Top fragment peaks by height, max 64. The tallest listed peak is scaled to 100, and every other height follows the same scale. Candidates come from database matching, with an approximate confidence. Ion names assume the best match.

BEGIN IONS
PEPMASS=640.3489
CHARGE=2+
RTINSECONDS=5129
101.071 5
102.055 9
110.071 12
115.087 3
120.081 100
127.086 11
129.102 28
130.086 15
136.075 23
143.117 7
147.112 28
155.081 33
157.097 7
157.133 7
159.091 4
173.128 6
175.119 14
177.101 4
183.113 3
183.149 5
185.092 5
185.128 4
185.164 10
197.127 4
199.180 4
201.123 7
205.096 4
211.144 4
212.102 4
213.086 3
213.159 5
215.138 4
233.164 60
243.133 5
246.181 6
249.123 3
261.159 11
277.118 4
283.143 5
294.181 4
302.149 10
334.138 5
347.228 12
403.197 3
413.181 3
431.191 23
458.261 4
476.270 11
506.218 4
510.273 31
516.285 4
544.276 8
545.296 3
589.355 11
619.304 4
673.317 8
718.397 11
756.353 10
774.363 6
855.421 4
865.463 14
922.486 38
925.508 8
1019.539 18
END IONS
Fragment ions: {"102.055": "immonium E", "120.081": "immonium F", "127.086": "int. PG-CO", "129.102": "y1-H2O", "130.086": "y1-NH3", "147.112": "y1", "155.081": "int. PG", "173.128": "int. TV-CO", "177.101": "int. GF-CO", "183.113": "int. TV-H2O", "201.123": "int. TV", "205.096": "int. GF", "215.138": "int. EI-CO", "233.164": "a2", "243.133": "int. EI", "246.181": "y2", "249.123": "int. FE-CO", "261.159": "b2", "277.118": "int. FE", "302.149": "int. FPG", "334.138": "int. GFE", "347.228": "y3", "431.191": "int. PGFE", "458.261": "y4-H2O", "476.270": "y4", "510.273": "y9++", "544.276": "int. PGFEI", "589.355": "y5", "673.317": "int. PGFEIE", "718.397": "y6", "865.463": "y7", "922.486": "y8", "1019.539": "y9"}
Top hit: LFPGFEIETVK
Confidence: near certain
Could also be: -
Mass error: -2.1 ppm; Matched intensity: 74%; Bonds covered: 9 of 10; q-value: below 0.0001; Organism: Homo sapiens; Neutral mass: 1278.683 Da; Order not shown by the fragments: L1-F2

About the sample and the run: Organism: Homo sapiens. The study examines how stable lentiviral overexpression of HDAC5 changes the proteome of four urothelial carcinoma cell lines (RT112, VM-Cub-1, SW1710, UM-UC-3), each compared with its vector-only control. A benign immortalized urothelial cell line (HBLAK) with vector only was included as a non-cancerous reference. The sample: strain: UM-UC-3; material: cultured cells; genotype: HDAC5 overexpression (lentiviral); health: urothelial carcinoma; medium: DMEM GlutaMAX with 10% fetal calf serum. The proteins underwent trypsin digestion. Run on Q Exactive, fragmented with HCD.